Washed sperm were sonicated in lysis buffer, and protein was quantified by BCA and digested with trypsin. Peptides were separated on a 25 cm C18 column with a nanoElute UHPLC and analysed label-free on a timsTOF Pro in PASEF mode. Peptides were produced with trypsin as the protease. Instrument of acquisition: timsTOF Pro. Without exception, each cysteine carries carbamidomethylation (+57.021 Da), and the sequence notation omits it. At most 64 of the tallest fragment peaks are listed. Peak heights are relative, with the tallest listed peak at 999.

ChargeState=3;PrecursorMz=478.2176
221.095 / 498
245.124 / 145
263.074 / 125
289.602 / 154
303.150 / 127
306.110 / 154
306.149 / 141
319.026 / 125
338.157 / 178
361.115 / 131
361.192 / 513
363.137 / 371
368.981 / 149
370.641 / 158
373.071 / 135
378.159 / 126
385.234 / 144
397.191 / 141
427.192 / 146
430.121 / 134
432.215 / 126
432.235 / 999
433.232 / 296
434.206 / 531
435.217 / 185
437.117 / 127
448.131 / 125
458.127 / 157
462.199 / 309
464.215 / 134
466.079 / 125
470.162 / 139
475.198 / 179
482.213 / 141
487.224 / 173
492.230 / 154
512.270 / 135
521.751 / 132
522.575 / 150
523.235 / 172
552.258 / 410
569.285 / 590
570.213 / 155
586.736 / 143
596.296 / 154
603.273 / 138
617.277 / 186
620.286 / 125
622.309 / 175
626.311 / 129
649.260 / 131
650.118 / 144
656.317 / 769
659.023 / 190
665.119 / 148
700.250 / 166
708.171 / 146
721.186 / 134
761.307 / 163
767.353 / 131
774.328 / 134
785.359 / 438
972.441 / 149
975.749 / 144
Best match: (-17.03)-QHNVWESHAWR
Conf.: 99%
PTMs: cyclisation to pyroglutamate on the N-terminus; Chemical formula: C65H85N21O17; Calculated mass: 1431.6432 Da; Share of listed intensity explained: 38%; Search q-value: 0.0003
Fragment assignments: y2+ at 361.192, y3+ at 432.235, y4+ at 569.285, y5+ at 656.317, y6+ at 785.359, b3+ at 363.137, b4+ at 462.199, y4-NH3+ at 552.258, y6-H2O+ at 767.353, a4+ at 434.206